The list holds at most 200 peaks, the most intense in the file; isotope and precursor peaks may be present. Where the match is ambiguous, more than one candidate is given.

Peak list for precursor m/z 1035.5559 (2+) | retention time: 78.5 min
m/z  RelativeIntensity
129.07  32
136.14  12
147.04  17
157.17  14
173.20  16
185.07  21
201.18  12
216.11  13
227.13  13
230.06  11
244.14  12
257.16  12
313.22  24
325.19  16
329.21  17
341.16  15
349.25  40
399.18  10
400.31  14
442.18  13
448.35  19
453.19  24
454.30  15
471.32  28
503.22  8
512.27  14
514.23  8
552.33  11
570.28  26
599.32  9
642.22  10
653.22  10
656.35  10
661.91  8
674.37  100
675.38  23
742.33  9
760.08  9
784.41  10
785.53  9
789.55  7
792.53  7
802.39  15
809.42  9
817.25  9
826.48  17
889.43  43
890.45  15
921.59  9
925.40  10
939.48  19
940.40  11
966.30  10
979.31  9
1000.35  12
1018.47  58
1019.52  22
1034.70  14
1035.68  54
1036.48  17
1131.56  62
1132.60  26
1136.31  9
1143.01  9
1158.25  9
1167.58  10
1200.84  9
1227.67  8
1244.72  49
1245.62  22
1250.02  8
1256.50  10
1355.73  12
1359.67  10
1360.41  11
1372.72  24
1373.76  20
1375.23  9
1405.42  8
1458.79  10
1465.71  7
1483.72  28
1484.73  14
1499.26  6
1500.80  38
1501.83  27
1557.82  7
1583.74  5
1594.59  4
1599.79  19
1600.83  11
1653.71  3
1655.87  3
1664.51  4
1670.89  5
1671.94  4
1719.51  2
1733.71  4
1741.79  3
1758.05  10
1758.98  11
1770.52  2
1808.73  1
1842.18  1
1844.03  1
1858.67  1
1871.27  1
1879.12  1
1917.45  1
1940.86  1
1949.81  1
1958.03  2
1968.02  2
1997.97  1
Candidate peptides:
1) ALQSAVQQLLESQPEVTTK (prob. 99%)
Chemical formula: C89H152N24O32
Theoretical neutral mass: 2069.1004 Da
Error: -1.5 ppm
Share of listed intensity explained: 63%
Backbone bonds with an ion: 15 of 18
Observed mass: 2069.097 Da
Order not shown by the fragments: A1-L2, P14-E15
Explained peaks: y1 (147.04), y3 (349.25), y4 (448.35), y6 (674.37), y7 (802.39), y8 (889.43), y9 (1018.47), y10 (1131.56), y11 (1244.72), y12 (1372.72), y13 (1500.80), y14 (1599.79), y15 (1670.89), y16 (1758.05), b2 (185.07), b3 (313.22), b4 (400.31), b5 (471.32), b6 (570.28), b8 (826.48), b9 (939.48), y1-H2O (129.07), y6-H2O (656.35), y7-H2O (784.41), y11-NH3 (1227.67), y12-NH3 (1355.73), y13-NH3 (1483.72), y15-NH3 (1653.71), b5-H2O (453.19), b6-H2O (552.33), b8-NH3 (809.42), b9-H2O (921.59), a2 (157.17), a14 (1465.71), y6+i (675.38), y8+i (890.45), b9+i (940.40), y9+i (1019.52), y10+i (1132.60), y11+i (1245.62), y12+i (1373.76), y13-NH3+i (1484.73), y13+i (1501.83), y14+i (1600.83), y15+i (1671.94), y16+i (1758.98)

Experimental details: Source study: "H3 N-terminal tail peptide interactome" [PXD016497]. Organism(s): Xenopus laevis. The protein sample was treated with trypsin for digestion. Tandem mass spectra were obtained on Orbitrap Fusion by means of HCD fragmentation. Fragment m/z values are accurate only to about 0.5.